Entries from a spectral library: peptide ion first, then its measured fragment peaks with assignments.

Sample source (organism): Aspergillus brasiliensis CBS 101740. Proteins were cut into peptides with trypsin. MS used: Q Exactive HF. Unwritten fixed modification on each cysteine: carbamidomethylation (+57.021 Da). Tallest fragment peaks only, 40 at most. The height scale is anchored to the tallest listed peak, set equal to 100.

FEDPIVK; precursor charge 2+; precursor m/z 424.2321
70.0658, 8.5 "imm. P"; 72.0816, 11.1 "imm. V"; 74.0606, 4.3; 84.0812, 12.7 "imm. K-NH3"; 86.0967, 42.5 "imm. L/I"; 101.0716, 5.0; 110.0716, 4.7; 120.0808, 100.0 "imm. F"; 122.5161, 4.0; 129.1022, 16.4 "y(1)-H2O"
130.0865, 8.3 "y(1)-NH3"; 136.0757, 7.6; 137.0026, 3.5; 138.6543, 3.9; 143.1177, 4.7; 147.0160, 4.6; 147.1128, 14.8 "y(1)"; 169.1339, 4.8; 173.1281, 4.6; 175.1185, 7.4
183.1487, 6.0 "internal-PI-CO"; 186.0913, 4.6; 197.1288, 4.6; 211.1452, 5.7 "internal-PI"; 214.0784, 5.3; 233.4541, 4.2; 246.1804, 12.1 "y(2)"; 249.1231, 18.3 "a(2)"; 302.6175, 9.0; 310.2100, 4.8 "internal-PIV"
401.2112, 4.6; 441.8360, 5.2; 456.3177, 20.6 "y(4)"; 571.3500, 5.2 "y(5)"; 700.3862, 5.2 "y(6)"
Assignment confidence: almost certain, 99%

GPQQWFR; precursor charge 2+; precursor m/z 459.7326
68.2422, 12.7; 70.0658, 88.3 "imm. P"; 72.0814, 29.7; 77.8447, 14.1; 81.3071, 10.0; 84.0443, 15.9 "imm. Q-NH3"; 84.0810, 22.0; 86.0970, 92.7; 91.8428, 10.2; 101.0713, 47.2 "imm. Q"
107.2451, 11.4; 107.7404, 14.7; 107.7479, 15.6; 120.0808, 25.4 "imm. F"; 127.0866, 100.0 "a(2)"; 127.1610, 11.2; 129.1021, 31.1; 136.0761, 25.1; 155.0816, 47.3 "b(2)"; 159.1127, 38.6
174.4218, 10.5; 175.1191, 48.9 "y(1)"; 178.0526, 16.3; 187.1073, 14.1; 196.4546, 12.2; 210.0239, 28.7; 288.2030, 24.9; 322.1877, 24.3 "y(2)"; 362.6992, 13.0; 495.8356, 12.6
508.2631, 32.0 "y(3)"; 636.3224, 37.2 "y(4)"; 747.3478, 20.8 "y(5)-NH3"; 764.3762, 32.1 "y(5)"
Assignment confidence: almost certain, 99%

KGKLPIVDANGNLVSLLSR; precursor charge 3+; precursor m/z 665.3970
175.1189, 25.7 "y(1)"; 183.1488, 16.0; 185.1641, 14.3; 249.0972, 21.9; 262.1504, 15.9 "y(2)"; 267.1072, 20.2; 302.6164, 32.9; 320.1365, 13.5; 338.1437, 28.4; 488.3159, 20.3 "y(4)"
575.3505, 100.0 "y(5)"; 576.3467, 15.1; 595.8311, 14.8 "b(12)-NH3^2"; 604.3354, 13.7 "b(12)^2"; 674.4186, 88.1 "y(6)"; 705.3900, 30.2; 763.4440, 25.0; 787.4944, 24.3 "y(7)"; 877.5296, 22.0; 889.4262, 14.2
901.5330, 17.7 "y(8)"; 958.5618, 18.8 "y(9)"; 990.6212, 15.9; 1061.6460, 50.3; 1072.6179, 15.0 "y(10)"; 1117.6100, 15.6
Assignment confidence: almost certain, 99%

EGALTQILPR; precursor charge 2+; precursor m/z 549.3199
84.0450, 10.9 "imm. E-H2O"; 84.0813, 11.8; 86.0969, 100.0 "imm. L/I"; 86.2570, 8.7; 102.0549, 11.5 "a(1)"; 107.7474, 9.5; 110.0714, 8.9; 120.0809, 24.2; 121.6418, 8.3; 129.1023, 13.5
130.0669, 7.0; 136.0763, 15.3; 157.1326, 10.4 "internal-AL-CO"; 169.0606, 8.5 "b(2)-H2O"; 173.1298, 7.3; 175.1188, 27.7 "y(1)"; 185.1290, 9.3 "internal-AL"; 187.0714, 23.5 "b(2)"; 197.1274, 9.5 "internal-LT-H2O"; 212.1033, 13.6
214.1087, 8.0; 215.1401, 7.0 "internal-LT"; 230.1142, 7.5 "a(3)"; 240.0988, 8.1 "b(3)-H2O"; 255.1453, 8.8 "y(2)-NH3"; 258.1084, 27.4 "b(3)"; 270.2745, 8.4; 272.1718, 55.3 "y(2)"; 325.1871, 19.2 "internal-LTQ-H2O"; 343.1964, 10.8 "internal-LTQ"
353.1773, 11.3; 385.2562, 32.4 "y(3)"; 436.2173, 12.0; 454.2268, 11.5 "b(5)-H2O"; 498.3386, 29.0 "y(4)"; 523.3017, 7.4; 626.3997, 43.4 "y(5)"; 727.4461, 65.5 "y(6)"; 840.5322, 20.3 "y(7)"; 925.9469, 6.9
Assignment confidence: almost certain, 99%

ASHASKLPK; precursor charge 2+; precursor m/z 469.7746
70.0658, 27.3 "imm. P"; 70.6082, 11.8; 76.1519, 10.8; 84.0816, 21.5 "imm. K-NH3"; 107.7433, 16.2; 110.0717, 38.4 "imm. H"; 113.5063, 11.0; 121.6333, 14.8; 129.1026, 53.9 "y(1)-H2O"; 145.0971, 16.3
147.1126, 23.1 "y(1)"; 191.7526, 11.6; 209.1029, 14.4 "internal-HA"; 226.1549, 33.8 "y(2)-H2O"; 244.1656, 100.0 "y(2)"; 296.1351, 42.3 "b(3)"; 299.9029, 14.1; 302.5846, 36.7; 381.7317, 13.8 "y(7)-H2O^2"; 390.7377, 40.0 "y(7)^2"
393.8910, 18.2; 396.7227, 13.2 "b(8)^2"; 400.2545, 14.8 "internal-ASKL"; 434.2584, 15.0 "y(8)^2"; 643.4150, 28.4 "y(6)"; 677.3687, 29.7 "b(7)-H2O"; 695.3826, 16.3 "b(7)"
Assignment confidence: almost certain, 99%